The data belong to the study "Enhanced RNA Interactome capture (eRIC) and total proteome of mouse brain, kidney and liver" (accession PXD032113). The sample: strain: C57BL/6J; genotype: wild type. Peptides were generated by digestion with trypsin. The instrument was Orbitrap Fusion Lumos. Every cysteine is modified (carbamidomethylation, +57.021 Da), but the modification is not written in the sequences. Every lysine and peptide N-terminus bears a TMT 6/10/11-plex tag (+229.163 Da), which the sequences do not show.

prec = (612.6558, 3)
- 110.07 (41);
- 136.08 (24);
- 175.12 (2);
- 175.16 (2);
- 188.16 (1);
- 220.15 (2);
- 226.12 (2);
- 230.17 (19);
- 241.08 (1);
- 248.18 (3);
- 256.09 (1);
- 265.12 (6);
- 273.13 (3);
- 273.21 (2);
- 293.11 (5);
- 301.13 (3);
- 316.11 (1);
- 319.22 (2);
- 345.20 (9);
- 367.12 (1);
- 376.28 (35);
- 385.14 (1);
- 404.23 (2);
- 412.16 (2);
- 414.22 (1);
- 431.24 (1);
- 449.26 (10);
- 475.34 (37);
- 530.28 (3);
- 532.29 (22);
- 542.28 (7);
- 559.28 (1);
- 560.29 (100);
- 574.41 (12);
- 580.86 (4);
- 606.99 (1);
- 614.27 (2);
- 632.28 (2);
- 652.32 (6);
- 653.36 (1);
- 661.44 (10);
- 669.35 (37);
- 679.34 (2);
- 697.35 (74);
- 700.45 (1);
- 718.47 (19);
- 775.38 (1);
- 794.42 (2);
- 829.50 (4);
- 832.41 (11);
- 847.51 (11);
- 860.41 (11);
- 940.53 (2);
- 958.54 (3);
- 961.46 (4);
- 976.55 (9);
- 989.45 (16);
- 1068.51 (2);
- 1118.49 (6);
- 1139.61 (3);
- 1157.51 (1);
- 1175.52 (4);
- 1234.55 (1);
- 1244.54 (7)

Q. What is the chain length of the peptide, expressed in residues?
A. 12 residues long.

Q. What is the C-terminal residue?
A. K = lysine.

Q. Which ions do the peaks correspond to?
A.
- y1 +K, 376.28
- y2 +V, 475.34
- y3 +V, 574.41
- y4 +S, 661.44
- y5 +G, 718.47
- y6 +E, 847.51
- y7 +E, 976.55
- y8 +Y, 1139.61
- b1 +D, 345.20
- b3 +SQ, 560.29
- b4 +H, 697.35
- b5 +Y, 860.41
- b6 +E, 989.45
- b7 +E, 1118.49
- b8 +G, 1175.52
- y5-H2O, 700.45
- y6-H2O, 829.50
- y7-H2O, 958.54
- b2-H2O, 414.22
- b3-H2O, 542.28
- b4-H2O, 679.34
- b8-H2O, 1157.51
- b9-H2O, 1244.54
- a2, 404.23
- a3, 532.29
- a4, 669.35
- a5, 832.41
- a6, 961.46
- precursor-NH3+++, 606.99
- internal YE-CO, 265.12
- internal HY-CO, 273.13
- internal YE, 293.11
- internal HY, 301.13
- internal EEG, 316.11
- Imm-H, 110.07
- Imm-Y, 136.08
- intact tag, 230.17

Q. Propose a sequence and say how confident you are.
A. DSQHYEEGSVVK
How sure: 99%
Other contenders: -

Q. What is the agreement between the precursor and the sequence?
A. We calculate m/z 612.6562, so the error is -0.6 ppm.

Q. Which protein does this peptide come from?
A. Tubulointerstitial nephritis antigen-like (Tinag, Q9WUR0), residues 122 to 133.